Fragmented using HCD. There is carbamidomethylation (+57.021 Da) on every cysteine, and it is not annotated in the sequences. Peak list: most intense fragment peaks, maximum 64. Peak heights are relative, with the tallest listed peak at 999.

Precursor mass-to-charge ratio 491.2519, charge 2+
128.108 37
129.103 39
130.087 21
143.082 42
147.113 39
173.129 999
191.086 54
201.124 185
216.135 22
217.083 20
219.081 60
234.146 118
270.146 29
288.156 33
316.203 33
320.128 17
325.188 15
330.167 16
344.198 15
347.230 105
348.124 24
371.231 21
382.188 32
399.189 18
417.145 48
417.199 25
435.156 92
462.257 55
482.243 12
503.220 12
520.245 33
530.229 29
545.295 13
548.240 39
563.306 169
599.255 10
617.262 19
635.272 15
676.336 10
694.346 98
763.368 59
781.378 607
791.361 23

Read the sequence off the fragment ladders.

The precursor is at m/z 491.2519, its charge is 2+, and its neutral mass is 980.489 Da.

y-ion ladder, read starting at the C-terminus, from H2O plus a proton (19.018):
y1 147.113: +128.095 = K
y2 234.146: +87.033 = S
y3 347.230: +113.084 = L/I
y4 462.257: +115.027 = D
y5 563.306: +101.049 = T
y6 694.346: +131.040 = M
y7 781.378: +87.032 = S
From the final y ion to the full peptide (MH+): 200.12 = perhaps L/I + S, or T + V (order unknown)

Take a proton (1.007) as the start and read the b series from the N-terminus:
b2 201.124: +200.117 = perhaps L/I + S, or T + V (order unknown)
b3 288.156: +87.032 = S
b5 520.245: +232.089 = perhaps M + T (order unknown)
b6 635.272: +115.027 = D
Difference between MH+ less water and the last b ion: 328.21 = a gap, not read here

Together the steps give <200.117>SMTDLSK, with each open stretch written as its mass. L is written for L/I.

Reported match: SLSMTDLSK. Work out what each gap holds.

Gap 200.117 -> SL (200.116)
Peptide mass: 980.485 Da (calculated).

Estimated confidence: 0.99
Labelled peaks:
147.11	y1
234.15	y2
347.23	y3
462.26	y4
563.31	y5
694.35	y6
781.38	y7
201.12	b2
288.16	b3
520.25	b5
635.27	b6
129.10	y1-H2O
130.09	y1-NH3
216.14	y2-H2O
545.30	y5-H2O
676.34	y6-H2O
763.37	y7-H2O
382.19	y7-H2O²⁺
270.15	b3-H2O
617.26	b6-H2O
173.13	a2
482.24	p-H2O²⁺
191.09	internal SM-CO
217.08	internal TD
219.08	internal SM
320.13	internal SMT
330.17	internal TDL
348.12	internal MTD
417.20	internal TDLS
435.16	internal SMTD